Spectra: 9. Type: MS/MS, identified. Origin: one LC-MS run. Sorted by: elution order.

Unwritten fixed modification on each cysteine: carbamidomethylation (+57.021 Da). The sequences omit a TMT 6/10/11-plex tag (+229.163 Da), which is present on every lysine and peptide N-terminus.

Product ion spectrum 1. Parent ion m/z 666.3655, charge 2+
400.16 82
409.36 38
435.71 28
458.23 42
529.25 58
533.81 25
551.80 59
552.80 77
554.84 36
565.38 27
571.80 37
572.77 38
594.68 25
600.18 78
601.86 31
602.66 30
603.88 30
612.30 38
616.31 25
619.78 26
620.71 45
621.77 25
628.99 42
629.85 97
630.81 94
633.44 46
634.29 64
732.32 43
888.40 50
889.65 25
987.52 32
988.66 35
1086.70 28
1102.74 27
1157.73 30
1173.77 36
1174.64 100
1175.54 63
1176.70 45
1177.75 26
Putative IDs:
  GGNASNSAVVAR (prob. 0.90)
Formula: C51[13C]4H95N18[15N]O19; Stretches of unproven order: G1-G2, N6-A8
Ions assigned: 458.23 is b3 | 529.25 is b4 | 616.31 is b5 | 888.40 is b8 | 987.52 is b9 | 988.66 is y10 | 1086.70 is b10 | 1157.73 is b11

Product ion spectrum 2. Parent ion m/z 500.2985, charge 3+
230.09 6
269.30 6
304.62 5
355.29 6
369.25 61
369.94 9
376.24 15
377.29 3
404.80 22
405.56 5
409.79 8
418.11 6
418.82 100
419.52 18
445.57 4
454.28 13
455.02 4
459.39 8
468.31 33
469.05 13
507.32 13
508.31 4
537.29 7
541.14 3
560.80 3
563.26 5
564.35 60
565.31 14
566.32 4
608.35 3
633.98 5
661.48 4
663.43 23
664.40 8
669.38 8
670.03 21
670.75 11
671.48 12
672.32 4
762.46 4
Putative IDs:
  LGHAEVVGMK (prob. 0.99)
Formula: C61[13C]8H117N15[15N]2O17S; Protein: peptide-methionine (S)-S-oxide reductase (PECAL_4P04300, A0A8J2SUR7); Stretches of unproven order: L1-H3
Ions assigned: 269.30 is b3(2+) | 369.25 is b5(2+) | 376.24 is y1 | 377.29 is y1 13C | 409.79 is b6-18(2+) | 418.82 is b6(2+) | 468.31 is b7(2+) | 507.32 is y2 | 508.31 is y2 13C | 537.29 is b3 | 564.35 is y3 | 565.31 is y3 13C | 608.35 is b4 | 663.43 is y4 | 664.40 is y4 13C | 762.46 is y5

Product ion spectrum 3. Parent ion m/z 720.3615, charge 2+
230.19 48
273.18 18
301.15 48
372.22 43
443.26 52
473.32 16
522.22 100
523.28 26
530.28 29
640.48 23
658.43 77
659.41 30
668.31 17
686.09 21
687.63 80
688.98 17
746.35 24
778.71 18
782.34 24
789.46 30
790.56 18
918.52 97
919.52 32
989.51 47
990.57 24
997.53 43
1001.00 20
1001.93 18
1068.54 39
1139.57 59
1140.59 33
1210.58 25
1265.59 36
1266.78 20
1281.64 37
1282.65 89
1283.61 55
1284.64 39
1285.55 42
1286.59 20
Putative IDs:
  AAASQMEAFER (prob. 0.99)
Formula: C58[13C]4H99N16[15N]O20S; Protein: Uncharacterized protein (PECAL_3P17620, A0A8J2SJN4); Stretches of unproven order: F9-E10
Ions assigned: 273.18 is a1 | 301.15 is b1 | 372.22 is b2 | 443.26 is b3 | 522.22 is y4 | 523.28 is y4 13C | 530.28 is b4 | 640.48 is b5-18 | 658.43 is b5 | 659.41 is b5 13C | 782.34 is y6 | 789.46 is b6 | 790.56 is b6 13C | 918.52 is b7 | 919.52 is b7 13C | 989.51 is b8 | 990.57 is b8 13C | 997.53 is y8 | 1068.54 is y9 | 1139.57 is y10 | 1140.59 is y10 13C | 1265.59 is b10 | 1266.78 is b10 13C

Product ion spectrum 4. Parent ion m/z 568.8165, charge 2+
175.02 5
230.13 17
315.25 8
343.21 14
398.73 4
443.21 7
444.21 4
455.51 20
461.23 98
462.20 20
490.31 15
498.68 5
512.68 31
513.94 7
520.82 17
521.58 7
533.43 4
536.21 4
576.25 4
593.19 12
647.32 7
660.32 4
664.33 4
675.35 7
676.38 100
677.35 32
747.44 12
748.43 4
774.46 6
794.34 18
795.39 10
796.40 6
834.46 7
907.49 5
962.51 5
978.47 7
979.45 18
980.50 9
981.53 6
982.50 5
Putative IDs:
  LFADASQR (prob. 0.99)
Formula: C47[13C]4H82N13[15N]O15; Protein: proline--tRNA ligase (PECAL_1P30090, A0A8J2SB38); Stretches of unproven order: none
Ions assigned: 175.02 is y1 | 315.25 is a1 | 343.21 is b1 | 443.21 is y4-18 | 461.23 is y4 | 462.20 is y4 13C | 490.31 is b2 | 533.43 is a3 | 576.25 is y5 | 647.32 is y6 | 676.38 is b4 | 677.35 is b4 13C | 747.44 is b5 | 748.43 is b5 13C | 794.34 is y7 | 795.39 is y7 13C | 834.46 is b6 | 962.51 is b7

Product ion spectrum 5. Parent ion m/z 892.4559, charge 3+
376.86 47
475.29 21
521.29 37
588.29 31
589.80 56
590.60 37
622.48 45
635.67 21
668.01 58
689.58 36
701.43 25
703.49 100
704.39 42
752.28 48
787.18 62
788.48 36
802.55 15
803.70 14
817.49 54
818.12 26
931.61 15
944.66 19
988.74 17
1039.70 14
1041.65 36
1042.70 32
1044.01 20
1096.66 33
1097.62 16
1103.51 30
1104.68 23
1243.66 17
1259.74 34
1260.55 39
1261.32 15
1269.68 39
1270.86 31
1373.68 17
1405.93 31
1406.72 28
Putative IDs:
  AGTEITEGDTVEFGTADYKGR (prob. 0.99)
Formula: C110[13C]8H185N27[15N]2O41; Protein: CSD domain-containing protein (PECAL_2P26620, A0A8J2X0N6); Stretches of unproven order: A1-E4, G8-D9, T10-E12, T15-D17, K19-R21
Ions assigned: 376.86 is y4(2+) | 588.29 is b4 | 622.48 is y9(2+) | 701.43 is b5 | 752.28 is y4 | 787.18 is y12(2+) | 802.55 is b6 | 931.61 is b7 | 1039.70 is y7 | 1044.01 is b18(2+) | 1096.66 is y8 | 1097.62 is y8 13C | 1103.51 is b9 | 1104.68 is b9 13C | 1243.66 is y9

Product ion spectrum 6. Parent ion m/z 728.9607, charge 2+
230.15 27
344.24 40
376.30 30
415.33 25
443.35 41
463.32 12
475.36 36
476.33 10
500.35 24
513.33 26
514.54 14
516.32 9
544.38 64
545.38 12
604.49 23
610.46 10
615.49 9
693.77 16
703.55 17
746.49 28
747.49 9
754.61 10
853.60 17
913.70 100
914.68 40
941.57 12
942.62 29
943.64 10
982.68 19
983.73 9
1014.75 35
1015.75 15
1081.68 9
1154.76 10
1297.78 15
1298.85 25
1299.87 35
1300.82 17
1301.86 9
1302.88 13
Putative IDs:
  NVTPLVEVK (prob. 0.99)
Formula: C61[13C]8H119N13[15N]2O18; Protein: Small ribosomal subunit protein uS7 domain-containing protein (PCAL00307_LOCUS3162, A0A7S3ZMH5); Stretches of unproven order: P4-L5
Ions assigned: 344.24 is b1 | 376.30 is y1 | 415.33 is a2 | 443.35 is b2 | 475.36 is y2 | 476.33 is y2 13C | 516.32 is a3 | 544.38 is b3 | 545.38 is b3 13C | 604.49 is y3 | 703.55 is y4 | 754.61 is b5 | 853.60 is b6 | 913.70 is y6 | 914.68 is y6 13C | 982.68 is b7 | 983.73 is b7 13C | 1014.75 is y7 | 1015.75 is y7 13C | 1081.68 is b8

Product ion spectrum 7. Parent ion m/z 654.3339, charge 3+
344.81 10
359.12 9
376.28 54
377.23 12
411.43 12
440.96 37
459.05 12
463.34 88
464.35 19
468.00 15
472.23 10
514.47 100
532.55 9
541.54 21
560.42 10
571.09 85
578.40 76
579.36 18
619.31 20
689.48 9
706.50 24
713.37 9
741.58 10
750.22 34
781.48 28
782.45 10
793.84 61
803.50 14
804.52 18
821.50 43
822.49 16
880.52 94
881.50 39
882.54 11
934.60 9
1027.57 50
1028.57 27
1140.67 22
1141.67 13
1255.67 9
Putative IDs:
  DGSYEVFLDQDSK (prob. 0.99)
Formula: C81[13C]8H135N17[15N]2O30; Stretches of unproven order: D1-E5
Ions assigned: 376.28 is y1 | 377.23 is y1 13C | 411.43 is y5(2+) | 440.96 is b6(2+) | 459.05 is y6-18(2+) | 463.34 is y2 | 464.35 is y2 13C | 468.00 is y6(2+) | 514.47 is b7(2+) | 532.55 is y7-18(2+) | 541.54 is y7(2+) | 560.42 is y3-18 | 571.09 is b8(2+) | 578.40 is y3 | 579.36 is y3 13C | 619.31 is b9-18(2+) | 689.48 is y4-17 | 706.50 is y4 | 750.22 is b11(2+) | 781.48 is b5 | 782.45 is b5 13C | 793.84 is b12(2+) | 803.50 is y5-18 | 804.52 is y5-17 | 821.50 is y5 | 822.49 is y5 13C | 880.52 is b6 | 881.50 is b6 13C | 934.60 is y6 | 1027.57 is b7 | 1028.57 is b7 13C | 1140.67 is b8 | 1141.67 is b8 13C | 1255.67 is b9

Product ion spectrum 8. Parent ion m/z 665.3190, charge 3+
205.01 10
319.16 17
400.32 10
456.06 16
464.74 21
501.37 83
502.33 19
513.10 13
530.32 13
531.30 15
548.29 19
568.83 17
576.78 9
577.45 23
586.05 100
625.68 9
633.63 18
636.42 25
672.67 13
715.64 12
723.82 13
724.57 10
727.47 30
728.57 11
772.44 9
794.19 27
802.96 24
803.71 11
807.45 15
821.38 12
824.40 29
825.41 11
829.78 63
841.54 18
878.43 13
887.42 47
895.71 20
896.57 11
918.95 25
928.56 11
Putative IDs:
  GITPENSNQFEGTANW (prob. 0.99)
Formula: C84[13C]4H129N22[15N]O30; Protein: Dimethylmenaquinone methyltransferase (PECAL_5P11700, A0A8J2SZ01); Stretches of unproven order: G1-I2, P4-E5, N8-Q9, F10-E11, G12-T13
Ions assigned: 205.01 is y1 | 319.16 is y2 | 400.32 is b2 | 501.37 is b3 | 502.33 is b3 13C | 530.32 is y5-18 | 531.30 is y5-17 | 548.29 is y5 | 586.05 is b9(2+) | 723.82 is b11(2+) | 727.47 is b5 | 728.57 is b5 13C | 802.96 is b13(2+) | 824.40 is y7 | 825.41 is y7 13C | 829.78 is b14-18(2+) | 841.54 is b6 | 895.71 is b15(2+) | 928.56 is b7

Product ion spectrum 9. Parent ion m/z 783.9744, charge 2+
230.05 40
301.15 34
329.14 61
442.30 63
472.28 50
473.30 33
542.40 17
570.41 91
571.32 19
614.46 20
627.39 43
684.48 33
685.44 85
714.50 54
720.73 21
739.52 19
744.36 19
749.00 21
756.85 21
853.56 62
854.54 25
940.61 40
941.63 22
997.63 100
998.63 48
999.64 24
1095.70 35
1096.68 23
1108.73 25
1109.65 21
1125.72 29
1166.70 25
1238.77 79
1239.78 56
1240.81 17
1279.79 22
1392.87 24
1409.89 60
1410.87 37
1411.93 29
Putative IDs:
  VLQGPELEALLR (prob. 0.99)
Formula: C68[13C]4H124N17[15N]O20; Protein: Uncharacterized protein (PECAL_5P23230, A0A8J2SY93); Stretches of unproven order: P5-E6, L7-E8
Ions assigned: 301.15 is a1 | 329.14 is b1 | 442.30 is b2 | 472.28 is y4 | 542.40 is a3 | 570.41 is b3 | 571.32 is b3 13C | 627.39 is b4 | 714.50 is y6 | 853.56 is b6 | 854.54 is b6 13C | 940.61 is y8 | 941.63 is y8 13C | 997.63 is y9 | 998.63 is y9 13C | 1095.70 is b8 | 1096.68 is b8 13C | 1108.73 is y10-17 | 1109.65 is y10-17 13C | 1125.72 is y10 | 1166.70 is b9 | 1238.77 is y11 | 1239.78 is y11 13C | 1279.79 is b10 | 1392.87 is b11

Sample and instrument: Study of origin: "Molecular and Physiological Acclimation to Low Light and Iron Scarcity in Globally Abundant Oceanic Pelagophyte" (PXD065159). Sample organism: Pelagomonas calceolata. Conditions of this sample: strain: CCMP1756; material: cells; medium: Aquil synthetic seawater; mixed conditions: iron replete, deplete and resupply at high and low light, day and night, plus pooled reference; fraction: 3. Digest: trypsin. For these measurements the instrument was LTQ Orbitrap Velos and fragmentation was done by CID. Fragment masses are of low resolution, good to about 0.5 m/z.